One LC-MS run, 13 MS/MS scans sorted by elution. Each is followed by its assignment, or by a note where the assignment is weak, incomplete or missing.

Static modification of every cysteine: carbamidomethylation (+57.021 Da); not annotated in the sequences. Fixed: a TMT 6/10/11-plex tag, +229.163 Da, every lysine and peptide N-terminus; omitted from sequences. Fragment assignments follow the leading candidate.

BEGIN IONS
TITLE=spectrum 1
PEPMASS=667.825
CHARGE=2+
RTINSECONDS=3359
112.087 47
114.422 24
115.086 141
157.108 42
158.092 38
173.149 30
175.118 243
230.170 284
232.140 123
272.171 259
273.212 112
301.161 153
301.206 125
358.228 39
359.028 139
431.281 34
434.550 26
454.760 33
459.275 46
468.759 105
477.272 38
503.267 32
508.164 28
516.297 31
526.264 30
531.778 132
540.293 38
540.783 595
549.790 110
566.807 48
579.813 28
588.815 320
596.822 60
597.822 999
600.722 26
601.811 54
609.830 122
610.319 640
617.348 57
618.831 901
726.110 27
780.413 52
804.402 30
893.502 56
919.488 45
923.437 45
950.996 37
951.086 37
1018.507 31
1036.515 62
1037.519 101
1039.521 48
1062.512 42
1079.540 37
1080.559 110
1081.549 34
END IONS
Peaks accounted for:
m/z 175.12: y1
m/z 232.14: y2
m/z 301.21: b1
m/z 358.23: b2
m/z 459.28: b3
m/z 516.30: b4
m/z 617.35: b5
m/z 780.41: b6
m/z 468.76: b7^2+
m/z 157.11: y1-H2O
m/z 158.09: y1-NH3
m/z 301.16: y3-H3PO4
m/z 919.49: b7-NH3
m/z 503.27: b8-H3PO4^2+
m/z 531.78: b9-H3PO4^2+
m/z 273.21: a1
m/z 431.28: a3
m/z 618.83: precursor-H3PO4^2+
m/z 112.09: immonium R-NH3
m/z 230.17: tag ion
Likeliest peptide: AGTGTYRS[Phospho]GR - very high, 99%
Monoisotopic mass: 1333.6343 Da

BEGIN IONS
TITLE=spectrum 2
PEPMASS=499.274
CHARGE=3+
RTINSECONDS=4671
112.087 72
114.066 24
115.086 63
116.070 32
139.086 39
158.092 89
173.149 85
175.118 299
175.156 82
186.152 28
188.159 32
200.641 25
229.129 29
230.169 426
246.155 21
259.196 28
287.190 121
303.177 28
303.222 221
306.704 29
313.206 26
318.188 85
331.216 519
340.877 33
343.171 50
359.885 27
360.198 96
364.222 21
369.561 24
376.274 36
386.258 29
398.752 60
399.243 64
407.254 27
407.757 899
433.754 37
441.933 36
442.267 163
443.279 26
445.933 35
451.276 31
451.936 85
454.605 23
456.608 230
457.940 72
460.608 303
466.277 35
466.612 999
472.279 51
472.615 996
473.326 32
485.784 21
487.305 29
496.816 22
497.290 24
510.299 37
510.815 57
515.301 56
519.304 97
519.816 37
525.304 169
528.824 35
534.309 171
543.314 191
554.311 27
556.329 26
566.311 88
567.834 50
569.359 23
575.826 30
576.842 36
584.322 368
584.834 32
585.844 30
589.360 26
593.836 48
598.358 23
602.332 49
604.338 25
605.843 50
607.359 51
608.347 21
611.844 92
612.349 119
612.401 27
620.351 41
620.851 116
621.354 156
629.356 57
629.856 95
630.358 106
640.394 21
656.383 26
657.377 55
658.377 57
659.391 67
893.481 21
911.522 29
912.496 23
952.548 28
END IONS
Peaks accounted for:
m/z 175.12: y1
m/z 246.16: y2
m/z 303.18: y3
m/z 360.20: y4
m/z 407.76: y6^2+
m/z 331.22: b1
m/z 515.30: b3
m/z 158.09: y1-NH3
m/z 229.13: y2-NH3
m/z 343.17: y4-NH3
m/z 399.24: y6-NH3^2+
m/z 442.27: y7-H3PO4^2+
m/z 485.78: y8-H3PO4^2+
m/z 534.31: y9-H3PO4^2+
m/z 497.29: b3-H2O
m/z 584.32: b4-H3PO4
m/z 519.82: b6-H3PO4^2+
m/z 576.84: b8-H3PO4^2+
m/z 303.22: a1
m/z 487.31: a3
m/z 466.61: precursor-H3PO4^3+
m/z 569.36: internal-PKGG
m/z 640.39: internal-PKGGA
m/z 112.09: immonium R-NH3
m/z 230.17: tag ion
Likeliest peptide: TPSS[Phospho]PKGGAR - very high, 99%
Monoisotopic mass: 1494.7961 Da

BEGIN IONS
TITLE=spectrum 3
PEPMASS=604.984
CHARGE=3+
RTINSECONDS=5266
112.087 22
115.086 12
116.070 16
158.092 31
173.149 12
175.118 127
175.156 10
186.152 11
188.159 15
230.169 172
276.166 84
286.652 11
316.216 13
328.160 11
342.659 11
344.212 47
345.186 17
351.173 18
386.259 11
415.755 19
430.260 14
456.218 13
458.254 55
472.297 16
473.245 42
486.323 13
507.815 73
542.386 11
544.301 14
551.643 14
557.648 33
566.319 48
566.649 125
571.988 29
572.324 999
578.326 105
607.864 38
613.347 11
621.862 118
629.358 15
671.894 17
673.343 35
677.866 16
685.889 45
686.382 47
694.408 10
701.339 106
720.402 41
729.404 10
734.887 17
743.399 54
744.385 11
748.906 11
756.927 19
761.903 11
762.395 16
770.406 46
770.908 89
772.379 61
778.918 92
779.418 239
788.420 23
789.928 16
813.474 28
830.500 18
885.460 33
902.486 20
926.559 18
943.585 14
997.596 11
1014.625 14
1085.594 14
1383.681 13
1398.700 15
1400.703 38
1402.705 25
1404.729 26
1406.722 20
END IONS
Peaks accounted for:
m/z 175.12: y1
m/z 276.17: y2
m/z 344.21: b1
m/z 458.25: b2
m/z 701.34: b4
m/z 772.38: b5
m/z 885.46: b6
m/z 621.86: b7^2+
m/z 685.89: b8^2+
m/z 158.09: y1-NH3
m/z 345.19: y3-H3PO4
m/z 473.25: y4-H3PO4
m/z 830.50: y5-H3PO4
m/z 415.76: y5-H3PO4^2+
m/z 943.59: y6-H3PO4
m/z 472.30: y6-H3PO4^2+
m/z 1014.63: y7-H3PO4
m/z 507.82: y7-H3PO4^2+
m/z 629.36: y9-H3PO4^2+
m/z 686.38: y10-H3PO4^2+
m/z 613.35: b7-NH3^2+
m/z 720.40: b9-H3PO4^2+
m/z 316.22: a1
m/z 430.26: a2
m/z 544.30: a3
m/z 673.34: a4
m/z 744.39: a5
m/z 572.32: precursor-H3PO4^3+
m/z 486.32: internal-KQ
m/z 542.39: internal-ALK
m/z 112.09: immonium R-NH3
m/z 230.17: tag ion
Likeliest peptide: NNNEALKQS[Phospho]TR - very high, 98%
Monoisotopic mass: 1811.9297 Da

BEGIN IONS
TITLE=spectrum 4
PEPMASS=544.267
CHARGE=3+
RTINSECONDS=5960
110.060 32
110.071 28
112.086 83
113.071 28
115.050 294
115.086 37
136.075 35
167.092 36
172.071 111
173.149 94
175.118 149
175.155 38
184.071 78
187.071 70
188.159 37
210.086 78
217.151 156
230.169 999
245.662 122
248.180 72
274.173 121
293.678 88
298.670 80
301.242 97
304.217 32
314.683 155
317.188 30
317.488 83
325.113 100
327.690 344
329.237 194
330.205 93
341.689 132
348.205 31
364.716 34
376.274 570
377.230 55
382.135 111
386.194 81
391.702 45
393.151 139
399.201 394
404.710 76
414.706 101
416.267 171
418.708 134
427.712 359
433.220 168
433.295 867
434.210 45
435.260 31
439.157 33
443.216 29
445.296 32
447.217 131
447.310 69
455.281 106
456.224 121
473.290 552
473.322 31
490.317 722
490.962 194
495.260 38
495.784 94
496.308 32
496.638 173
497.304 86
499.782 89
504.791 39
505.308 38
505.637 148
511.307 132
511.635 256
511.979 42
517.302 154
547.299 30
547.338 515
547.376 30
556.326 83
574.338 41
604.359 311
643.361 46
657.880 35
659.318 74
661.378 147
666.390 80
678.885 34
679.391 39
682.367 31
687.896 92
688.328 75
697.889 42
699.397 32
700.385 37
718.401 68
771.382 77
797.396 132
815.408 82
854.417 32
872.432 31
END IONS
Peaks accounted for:
m/z 376.27: y1
m/z 433.30: y2
m/z 217.15: y2^2+
m/z 490.32: y3
m/z 245.66: y3^2+
m/z 547.34: y4
m/z 274.17: y4^2+
m/z 604.36: y5
m/z 661.38: y6
m/z 718.40: y7
m/z 329.24: b1
m/z 416.27: b2
m/z 473.29: b3
m/z 574.34: b4
m/z 455.28: b3-H2O
m/z 556.33: b4-H2O
m/z 643.36: b5-H3PO4
m/z 700.39: b6-H3PO4
m/z 815.41: b7-H3PO4
m/z 872.43: b8-H3PO4
m/z 301.24: a1
m/z 445.30: a3
m/z 172.07: internal-GGG
m/z 230.17: tag ion
Likeliest peptide: VSGTS[Phospho]GDGGGGGGK - very high, 98%
Monoisotopic mass: 1629.7765 Da

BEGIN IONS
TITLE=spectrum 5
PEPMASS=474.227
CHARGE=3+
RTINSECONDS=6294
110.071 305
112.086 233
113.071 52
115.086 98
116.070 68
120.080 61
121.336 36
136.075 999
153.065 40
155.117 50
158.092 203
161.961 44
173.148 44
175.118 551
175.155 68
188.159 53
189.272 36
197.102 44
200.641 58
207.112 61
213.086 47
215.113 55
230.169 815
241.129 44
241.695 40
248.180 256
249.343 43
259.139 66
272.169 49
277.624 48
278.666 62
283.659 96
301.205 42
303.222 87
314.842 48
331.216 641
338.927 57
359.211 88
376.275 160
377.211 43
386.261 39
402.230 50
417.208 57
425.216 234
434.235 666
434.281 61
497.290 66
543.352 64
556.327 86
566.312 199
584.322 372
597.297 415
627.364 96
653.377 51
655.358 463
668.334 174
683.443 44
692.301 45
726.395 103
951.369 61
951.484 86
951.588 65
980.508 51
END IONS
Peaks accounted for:
m/z 175.12: y1
m/z 377.21: y3
m/z 434.24: y4
m/z 597.30: y5
m/z 668.33: y6
m/z 331.22: b1
m/z 158.09: y1-NH3
m/z 259.14: y2-NH3
m/z 417.21: y4-NH3
m/z 497.29: b3-H3PO4
m/z 584.32: b4-H3PO4
m/z 655.36: b5-H3PO4
m/z 726.40: b6-H3PO4
m/z 303.22: a1
m/z 112.09: immonium R-NH3
m/z 136.08: immonium Y
m/z 230.17: tag ion
Likeliest peptide: TPS[Phospho]SAAYGTTR - low, 50%; or TPSS[Phospho]AAYGTTR - low, 45%

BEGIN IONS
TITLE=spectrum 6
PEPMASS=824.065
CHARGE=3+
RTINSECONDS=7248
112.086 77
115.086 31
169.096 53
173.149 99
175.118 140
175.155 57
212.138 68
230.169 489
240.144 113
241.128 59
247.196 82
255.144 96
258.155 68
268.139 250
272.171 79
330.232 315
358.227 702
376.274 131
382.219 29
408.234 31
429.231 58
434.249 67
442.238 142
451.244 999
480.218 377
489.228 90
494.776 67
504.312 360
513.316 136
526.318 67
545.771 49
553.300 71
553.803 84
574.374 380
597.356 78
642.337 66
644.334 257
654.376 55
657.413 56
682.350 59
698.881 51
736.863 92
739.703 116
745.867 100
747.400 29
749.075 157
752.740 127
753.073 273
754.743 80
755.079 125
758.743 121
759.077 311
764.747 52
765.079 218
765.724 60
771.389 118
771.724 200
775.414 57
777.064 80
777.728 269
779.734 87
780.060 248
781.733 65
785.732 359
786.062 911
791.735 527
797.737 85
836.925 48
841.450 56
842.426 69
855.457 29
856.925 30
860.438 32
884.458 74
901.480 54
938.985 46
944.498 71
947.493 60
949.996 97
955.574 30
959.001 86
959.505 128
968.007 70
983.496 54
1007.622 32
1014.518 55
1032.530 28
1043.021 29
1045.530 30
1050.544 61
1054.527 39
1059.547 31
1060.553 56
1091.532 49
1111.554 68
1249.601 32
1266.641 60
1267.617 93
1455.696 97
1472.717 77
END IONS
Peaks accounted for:
m/z 376.27: y1
m/z 574.37: y3
m/z 553.30: y7^2+
m/z 358.23: b1
m/z 526.32: b3
m/z 597.36: b4
m/z 654.38: b5
m/z 983.50: b8
m/z 1054.53: b9
m/z 1111.55: b10
m/z 657.41: y4-H3PO4
m/z 1007.62: y7-H3PO4
m/z 504.31: y7-H3PO4^2+
m/z 1267.62: b12-H3PO4
m/z 330.23: a1
m/z 112.09: immonium R-NH3
m/z 230.17: tag ion
m/z 553.80: y7^2+ M+1
Likeliest peptide: QPAAGAEEAGSS[Phospho]PPRT[Phospho]PTK - high, 90%; or QPAAGAEEAGS[Phospho]SPPRT[Phospho]PTK - very low, 10%
Monoisotopic mass: 2469.1708 Da

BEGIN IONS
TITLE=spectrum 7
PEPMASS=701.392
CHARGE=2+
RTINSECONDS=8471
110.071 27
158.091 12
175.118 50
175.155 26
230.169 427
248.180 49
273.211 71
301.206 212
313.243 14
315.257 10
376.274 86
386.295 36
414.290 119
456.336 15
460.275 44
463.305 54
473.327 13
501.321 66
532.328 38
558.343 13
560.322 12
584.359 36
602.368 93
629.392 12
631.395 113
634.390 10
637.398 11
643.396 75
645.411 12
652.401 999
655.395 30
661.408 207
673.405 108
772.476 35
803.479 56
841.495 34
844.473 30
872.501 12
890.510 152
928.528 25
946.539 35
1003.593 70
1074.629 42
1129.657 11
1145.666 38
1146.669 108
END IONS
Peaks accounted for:
m/z 376.27: y1
m/z 463.31: y2
m/z 301.21: b1
m/z 414.29: b2
m/z 501.32: b3
m/z 602.37: b4
m/z 673.41: b5
m/z 772.48: b6
m/z 532.33: y3-H3PO4
m/z 631.40: y4-H3PO4
m/z 803.48: y6-H3PO4
m/z 890.51: y7-H3PO4
m/z 1003.59: y8-H3PO4
m/z 584.36: b4-H2O
m/z 655.40: b5-H2O
m/z 841.50: b7-H3PO4
m/z 928.53: b8-H3PO4
m/z 273.21: a1
m/z 386.30: a2
m/z 473.33: a3
m/z 645.41: a5
m/z 652.40: precursor-H3PO4^2+
m/z 230.17: tag ion
Likeliest peptide: ALSTAVS[Phospho]SK - very high, 99%
Monoisotopic mass: 1400.7682 Da

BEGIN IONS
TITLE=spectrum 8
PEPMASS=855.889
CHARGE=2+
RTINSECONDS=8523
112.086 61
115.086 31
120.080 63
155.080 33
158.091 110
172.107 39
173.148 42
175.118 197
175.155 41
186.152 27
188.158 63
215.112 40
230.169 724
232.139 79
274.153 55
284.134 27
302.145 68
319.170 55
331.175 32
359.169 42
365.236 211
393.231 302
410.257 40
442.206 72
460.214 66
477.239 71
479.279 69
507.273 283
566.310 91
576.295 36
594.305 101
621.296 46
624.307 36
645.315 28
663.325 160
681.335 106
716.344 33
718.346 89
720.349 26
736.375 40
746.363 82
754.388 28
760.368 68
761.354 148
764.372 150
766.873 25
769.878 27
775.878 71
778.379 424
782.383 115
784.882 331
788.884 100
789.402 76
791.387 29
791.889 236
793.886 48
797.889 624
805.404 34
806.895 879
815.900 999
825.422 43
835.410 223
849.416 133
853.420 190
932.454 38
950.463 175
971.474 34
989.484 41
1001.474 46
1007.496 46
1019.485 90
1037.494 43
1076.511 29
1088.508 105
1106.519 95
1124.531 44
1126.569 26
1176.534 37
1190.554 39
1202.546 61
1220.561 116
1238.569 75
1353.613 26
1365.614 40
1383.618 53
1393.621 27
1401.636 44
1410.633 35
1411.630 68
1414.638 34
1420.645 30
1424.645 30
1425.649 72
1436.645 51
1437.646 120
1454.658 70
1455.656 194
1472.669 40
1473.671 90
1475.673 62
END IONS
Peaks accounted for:
m/z 175.12: y1
m/z 232.14: y2
m/z 319.17: y3
m/z 477.24: y5
m/z 624.31: y6
m/z 778.38: y8
m/z 849.42: y9
m/z 950.46: y10
m/z 393.23: b1
m/z 507.27: b2
m/z 594.31: b3
m/z 158.09: y1-NH3
m/z 215.11: y2-NH3
m/z 302.15: y3-NH3
m/z 460.21: y5-NH3
m/z 760.37: y8-H2O
m/z 761.35: y8-NH3
m/z 1019.49: y11-H3PO4
m/z 1106.52: y12-H3PO4
m/z 1220.56: y13-H3PO4
m/z 576.30: b3-H2O
m/z 663.33: b4-H3PO4
m/z 764.37: b5-H3PO4
m/z 835.41: b6-H3PO4
m/z 932.45: b7-H3PO4
m/z 989.48: b8-H3PO4
m/z 365.24: a1
m/z 479.28: a2
m/z 566.31: a3
m/z 806.90: precursor-H3PO4^2+
m/z 155.08: internal-PG
m/z 359.17: internal-PGFG
m/z 112.09: immonium R-NH3
m/z 120.08: immonium F
m/z 230.17: tag ion
Likeliest peptide: YNSS[Phospho]TAPGFGTSGR - high, 85%; or YNS[Phospho]STAPGFGTSGR - very low, 15%
Monoisotopic mass: 1709.7613 Da

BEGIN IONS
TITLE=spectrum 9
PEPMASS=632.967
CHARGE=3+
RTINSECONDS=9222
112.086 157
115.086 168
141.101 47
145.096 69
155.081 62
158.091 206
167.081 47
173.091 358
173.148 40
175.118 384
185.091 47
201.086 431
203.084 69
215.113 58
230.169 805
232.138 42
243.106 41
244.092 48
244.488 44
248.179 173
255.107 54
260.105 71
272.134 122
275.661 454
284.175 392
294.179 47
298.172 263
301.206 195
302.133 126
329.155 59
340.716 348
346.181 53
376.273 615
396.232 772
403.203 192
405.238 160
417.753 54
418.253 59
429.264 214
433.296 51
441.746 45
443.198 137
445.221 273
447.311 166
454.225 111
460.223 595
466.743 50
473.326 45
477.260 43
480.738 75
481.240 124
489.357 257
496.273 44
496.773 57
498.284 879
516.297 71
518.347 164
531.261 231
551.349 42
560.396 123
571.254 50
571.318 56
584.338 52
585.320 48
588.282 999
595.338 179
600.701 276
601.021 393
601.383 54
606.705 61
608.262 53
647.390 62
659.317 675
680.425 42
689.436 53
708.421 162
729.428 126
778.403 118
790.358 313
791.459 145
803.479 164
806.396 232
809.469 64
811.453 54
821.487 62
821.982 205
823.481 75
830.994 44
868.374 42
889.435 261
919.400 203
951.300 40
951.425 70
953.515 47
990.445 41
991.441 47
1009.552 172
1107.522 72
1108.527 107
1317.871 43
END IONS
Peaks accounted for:
m/z 175.12: y1
m/z 232.14: y2
m/z 346.18: y4
m/z 403.20: y5
m/z 460.22: y6
m/z 531.26: y7
m/z 588.28: y8
m/z 659.32: y9
m/z 790.36: y10
m/z 919.40: y11
m/z 990.45: y12
m/z 301.21: b1
m/z 429.26: b2
m/z 806.40: b5
m/z 1107.52: b8
m/z 158.09: y1-NH3
m/z 215.11: y2-NH3
m/z 272.13: y3-NH3
m/z 329.16: y4-NH3
m/z 443.20: y6-NH3
m/z 571.25: y8-NH3
m/z 498.28: b3-H3PO4
m/z 595.34: b4-H3PO4
m/z 708.42: b5-H3PO4
m/z 809.47: b6-H3PO4
m/z 889.44: b6-H2O
m/z 1009.55: b8-H3PO4
m/z 778.40: a5
m/z 243.11: internal-GAGG
m/z 260.11: internal-MAG
m/z 302.13: internal-TAE
m/z 112.09: immonium R-NH3
m/z 230.17: tag ion
m/z 991.44: y12 M+1
Likeliest peptide: AQS[Phospho]PLTAEMAGAGGGGGR - very high, 99%
Monoisotopic mass: 1895.8764 Da

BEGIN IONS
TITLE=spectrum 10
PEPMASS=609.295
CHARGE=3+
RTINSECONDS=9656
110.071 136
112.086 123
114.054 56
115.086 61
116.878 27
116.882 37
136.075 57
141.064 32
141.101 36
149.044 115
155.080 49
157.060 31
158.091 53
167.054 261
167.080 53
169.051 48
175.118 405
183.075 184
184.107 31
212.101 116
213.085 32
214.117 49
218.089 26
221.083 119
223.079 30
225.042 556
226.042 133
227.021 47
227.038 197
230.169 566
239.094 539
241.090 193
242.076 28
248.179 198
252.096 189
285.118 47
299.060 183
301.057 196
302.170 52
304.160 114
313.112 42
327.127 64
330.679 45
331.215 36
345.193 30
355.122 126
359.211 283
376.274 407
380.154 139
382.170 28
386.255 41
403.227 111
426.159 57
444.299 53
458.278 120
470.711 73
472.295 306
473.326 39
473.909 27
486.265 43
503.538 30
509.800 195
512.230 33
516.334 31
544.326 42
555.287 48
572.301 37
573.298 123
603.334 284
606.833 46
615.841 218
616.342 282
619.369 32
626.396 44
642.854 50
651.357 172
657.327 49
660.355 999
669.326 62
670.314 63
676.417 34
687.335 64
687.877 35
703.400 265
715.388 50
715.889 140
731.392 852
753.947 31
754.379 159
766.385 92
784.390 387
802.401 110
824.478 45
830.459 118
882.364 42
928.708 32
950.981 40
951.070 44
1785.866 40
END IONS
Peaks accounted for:
m/z 175.12: y1
m/z 304.16: y2
m/z 403.23: y3
m/z 882.36: y7
m/z 359.21: b1
m/z 472.30: b2
m/z 603.33: b3
m/z 660.36: b4
m/z 731.39: b5
m/z 830.46: b6
m/z 158.09: y1-NH3
m/z 486.27: y4-H3PO4
m/z 573.30: y5-H3PO4
m/z 687.34: y6-H3PO4
m/z 784.39: y7-H3PO4
m/z 331.22: a1
m/z 444.30: a2
m/z 703.40: a5
m/z 112.09: immonium R-NH3
m/z 230.17: tag ion
Likeliest peptide: EIMGAVNPNST[Phospho]VER - high, 85%; or EIMGAVNPNS[Phospho]TVER - very low, 15%
Monoisotopic mass: 1824.8644 Da

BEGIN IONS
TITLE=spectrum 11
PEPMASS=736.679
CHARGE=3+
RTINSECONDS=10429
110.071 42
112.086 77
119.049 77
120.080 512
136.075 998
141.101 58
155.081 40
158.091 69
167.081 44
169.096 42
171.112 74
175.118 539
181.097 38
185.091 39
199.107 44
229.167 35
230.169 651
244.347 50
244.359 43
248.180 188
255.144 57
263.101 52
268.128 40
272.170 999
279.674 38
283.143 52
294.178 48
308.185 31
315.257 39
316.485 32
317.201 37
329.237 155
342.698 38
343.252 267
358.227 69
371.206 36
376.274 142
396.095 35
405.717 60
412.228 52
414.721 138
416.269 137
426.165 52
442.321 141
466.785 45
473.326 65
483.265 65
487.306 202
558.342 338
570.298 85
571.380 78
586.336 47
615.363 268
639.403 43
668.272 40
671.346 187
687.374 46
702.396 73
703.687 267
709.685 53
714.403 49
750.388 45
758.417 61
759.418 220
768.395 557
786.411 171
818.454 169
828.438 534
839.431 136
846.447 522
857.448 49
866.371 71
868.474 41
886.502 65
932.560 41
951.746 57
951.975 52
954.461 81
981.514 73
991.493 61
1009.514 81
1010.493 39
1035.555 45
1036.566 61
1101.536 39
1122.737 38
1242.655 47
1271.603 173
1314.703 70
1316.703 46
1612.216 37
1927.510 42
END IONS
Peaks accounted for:
m/z 175.12: y1
m/z 272.17: y2
m/z 668.27: y6
m/z 866.37: y8
m/z 329.24: b1
m/z 416.27: b2
m/z 487.31: b3
m/z 558.34: b4
m/z 615.36: b5
m/z 702.40: b6
m/z 759.42: b7
m/z 846.45: b8
m/z 1009.51: b9
m/z 1271.60: b11
m/z 158.09: y1-NH3
m/z 255.14: y2-NH3
m/z 412.23: y4-H3PO4
m/z 483.27: y5-H3PO4
m/z 570.30: y6-H3PO4
m/z 671.35: y7-H3PO4
m/z 768.40: y8-H3PO4
m/z 839.43: y9-H3PO4
m/z 954.46: y10-H3PO4
m/z 1101.54: y11-H3PO4
m/z 828.44: b8-H2O
m/z 991.49: b9-H2O
m/z 818.45: a8
m/z 981.51: a9
m/z 141.10: internal-AP-CO
m/z 169.10: internal-AP
m/z 171.11: internal-PT-CO
m/z 181.10: internal-PT-H2O
m/z 199.11: internal-PT
m/z 263.10: internal-FD
m/z 426.17: internal-YFD
m/z 112.09: immonium R-NH3
m/z 120.08: immonium F
m/z 136.08: immonium Y
m/z 230.17: tag ion
Likeliest peptide: VSAAGSGSYFDAPTSAGT[Phospho]PR - very high, 98%
Monoisotopic mass: 2207.0099 Da

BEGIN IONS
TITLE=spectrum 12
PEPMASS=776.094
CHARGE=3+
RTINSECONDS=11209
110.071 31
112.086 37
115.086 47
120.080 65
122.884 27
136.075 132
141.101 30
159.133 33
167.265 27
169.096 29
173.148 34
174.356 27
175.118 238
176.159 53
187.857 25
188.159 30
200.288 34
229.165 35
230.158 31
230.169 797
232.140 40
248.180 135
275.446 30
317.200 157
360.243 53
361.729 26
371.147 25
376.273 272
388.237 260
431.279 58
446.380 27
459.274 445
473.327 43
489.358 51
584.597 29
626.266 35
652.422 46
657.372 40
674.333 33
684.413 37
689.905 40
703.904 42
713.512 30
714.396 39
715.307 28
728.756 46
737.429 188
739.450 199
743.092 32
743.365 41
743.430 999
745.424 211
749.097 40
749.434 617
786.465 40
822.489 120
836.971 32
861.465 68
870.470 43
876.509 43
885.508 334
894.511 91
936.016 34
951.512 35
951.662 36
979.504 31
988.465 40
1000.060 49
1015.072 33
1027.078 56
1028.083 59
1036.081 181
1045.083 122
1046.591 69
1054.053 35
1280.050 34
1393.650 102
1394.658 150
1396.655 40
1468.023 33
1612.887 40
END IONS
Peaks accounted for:
m/z 376.27: y1
m/z 489.36: y2
m/z 652.42: y3
m/z 739.45: y4
m/z 1612.89: y9
m/z 317.20: b1
m/z 388.24: b2
m/z 459.27: b3
m/z 657.37: b5
m/z 714.40: b6
m/z 861.47: b7
m/z 703.90: b10^2+
m/z 822.49: y5-H3PO4
m/z 684.41: y8-H3PO4^2+
m/z 786.47: y10-H3PO4^2+
m/z 836.97: y11-H3PO4^2+
m/z 885.51: y12-H3PO4^2+
m/z 745.42: b11-H3PO4^2+
m/z 870.47: b13-H3PO4^2+
m/z 360.24: a2
m/z 431.28: a3
m/z 743.43: precursor-H3PO4^3+
m/z 141.10: internal-AP-CO
m/z 169.10: internal-AP
m/z 120.08: immonium F
m/z 136.08: immonium Y
m/z 230.17: tag ion
Likeliest peptide: SAAPTGFTSKT[Phospho]SYLK - high, 90%
Monoisotopic mass: 2325.2590 Da

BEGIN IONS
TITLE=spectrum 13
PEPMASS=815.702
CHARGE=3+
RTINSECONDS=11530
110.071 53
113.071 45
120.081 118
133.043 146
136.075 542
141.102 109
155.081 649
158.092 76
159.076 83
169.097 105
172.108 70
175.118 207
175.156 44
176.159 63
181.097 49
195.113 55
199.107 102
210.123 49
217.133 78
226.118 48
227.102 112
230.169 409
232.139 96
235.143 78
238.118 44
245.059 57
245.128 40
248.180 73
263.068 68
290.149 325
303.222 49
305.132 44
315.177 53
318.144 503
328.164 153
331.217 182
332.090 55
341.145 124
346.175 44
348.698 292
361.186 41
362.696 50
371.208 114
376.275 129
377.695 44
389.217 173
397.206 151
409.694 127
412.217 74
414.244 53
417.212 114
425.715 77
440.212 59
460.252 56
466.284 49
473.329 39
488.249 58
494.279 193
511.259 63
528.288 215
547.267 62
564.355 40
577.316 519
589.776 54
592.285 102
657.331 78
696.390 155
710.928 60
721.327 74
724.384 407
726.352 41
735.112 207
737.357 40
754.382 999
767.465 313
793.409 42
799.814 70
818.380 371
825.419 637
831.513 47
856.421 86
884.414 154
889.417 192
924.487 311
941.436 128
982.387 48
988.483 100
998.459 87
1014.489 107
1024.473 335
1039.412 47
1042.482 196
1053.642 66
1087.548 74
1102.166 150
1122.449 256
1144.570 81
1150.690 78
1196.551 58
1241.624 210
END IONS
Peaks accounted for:
m/z 175.12: y1
m/z 232.14: y2
m/z 592.29: y5
m/z 721.33: y6
m/z 818.38: y7
m/z 409.69: y7^2+
m/z 889.42: y8
m/z 988.48: y9
m/z 331.22: b1
m/z 494.28: b2
m/z 982.39: b5
m/z 1039.41: b6
m/z 158.09: y1-NH3
m/z 315.18: y3-CH4SO
m/z 414.24: y4-CH4SO
m/z 528.29: y5-CH4SO
m/z 657.33: y6-CH4SO
m/z 754.38: y7-CH4SO
m/z 377.70: y7-CH4SO^2+
m/z 825.42: y8-CH4SO
m/z 924.49: y9-CH4SO
m/z 1087.55: y10-CH4SO
m/z 1144.57: y11-CH4SO
m/z 1241.62: y12-CH4SO
m/z 577.32: b3-H3PO4
m/z 724.38: b4-H3PO4
m/z 884.41: b5-H3PO4
m/z 941.44: b6-H3PO4
m/z 1042.48: b7-H3PO4
m/z 1122.45: b7-H2O
m/z 1196.55: b9-H3PO4
m/z 303.22: a1
m/z 466.28: a2
m/z 318.14: internal-PGY
m/z 341.15: internal-PEN
m/z 397.21: internal-VAPE
m/z 417.21: internal-PGYV
m/z 440.21: internal-PENV
m/z 488.25: internal-PGYVA
m/z 120.08: immonium F
m/z 133.04: immonium C(cam)
m/z 136.08: immonium Y
m/z 230.17: tag ion
Likeliest peptide: TYT[Phospho]FCGTPGYVAPENVM[Oxidation]GR - very high, 99%
Monoisotopic mass: 2444.0745 Da

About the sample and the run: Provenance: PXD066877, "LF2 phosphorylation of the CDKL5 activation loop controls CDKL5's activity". This one is from Chlamydomonas reinhardtii. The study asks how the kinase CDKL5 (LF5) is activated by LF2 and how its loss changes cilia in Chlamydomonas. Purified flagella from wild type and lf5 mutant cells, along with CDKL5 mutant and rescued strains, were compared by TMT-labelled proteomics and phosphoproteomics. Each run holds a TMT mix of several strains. Proteolytic enzyme: trypsin. MS/MS fragmentation: HCD.